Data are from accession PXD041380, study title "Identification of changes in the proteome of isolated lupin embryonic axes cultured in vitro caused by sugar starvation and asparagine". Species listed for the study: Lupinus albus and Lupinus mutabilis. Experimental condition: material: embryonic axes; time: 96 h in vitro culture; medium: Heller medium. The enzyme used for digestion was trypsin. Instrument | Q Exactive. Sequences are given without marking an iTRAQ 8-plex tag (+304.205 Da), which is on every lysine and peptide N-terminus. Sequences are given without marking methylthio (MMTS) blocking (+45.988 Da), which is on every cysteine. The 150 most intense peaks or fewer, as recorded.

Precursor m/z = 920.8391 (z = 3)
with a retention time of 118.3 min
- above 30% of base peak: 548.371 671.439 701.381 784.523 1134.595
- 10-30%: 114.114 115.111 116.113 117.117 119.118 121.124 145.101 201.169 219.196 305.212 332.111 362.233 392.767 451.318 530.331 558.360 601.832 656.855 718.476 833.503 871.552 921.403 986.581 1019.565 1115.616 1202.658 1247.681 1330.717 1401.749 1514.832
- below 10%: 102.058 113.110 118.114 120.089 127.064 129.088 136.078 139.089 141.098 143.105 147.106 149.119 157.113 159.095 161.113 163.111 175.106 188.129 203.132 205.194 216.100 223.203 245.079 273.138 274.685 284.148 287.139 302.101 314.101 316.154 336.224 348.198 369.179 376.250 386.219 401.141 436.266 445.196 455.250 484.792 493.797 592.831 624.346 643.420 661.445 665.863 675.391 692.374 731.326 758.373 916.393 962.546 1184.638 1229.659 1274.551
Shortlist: {"GPVLLSDESQALLNGEN[+0.9840]GLPK": "99%"}
Chemical formula: C107[13C]14H202N30[15N]2O40 | Calculated mass: 2759.5166 Da | Bonds covered: 17 of 20 | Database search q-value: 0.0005 | Precursor neutral mass: 2759.495 Da
Marked peaks: 548.371 (y2) | 784.523 (b5) | 671.439 (b4) | 718.476 (y4) | 558.360 (b3) | 1115.616 (b8) | 114.114 (tag reporter) | 833.503 (y5) | 986.581 (b7) | 1401.749 (b11) | 116.113 (tag reporter) | 451.318 (y1) | 871.552 (b6) | 117.117 (tag reporter) | 362.233 (b1) | 1019.565 (y7) | 119.118 (tag reporter) | 115.111 (tag reporter) | 1514.832 (b12) | 332.111 (int. SDE) | 305.212 (intact tag) | 1330.717 (b10) | 1202.658 (b9) | 216.100 (int. SQ) | 962.546 (y6) | 1184.638 (b9-H2O) | 302.101 (int. GEN[+0.9840]) | 113.110 (tag reporter) | 274.685 (y2²⁺) | 118.114 (tag reporter) | 1229.659 (y9-NH3) | 445.196 (int. LSDE)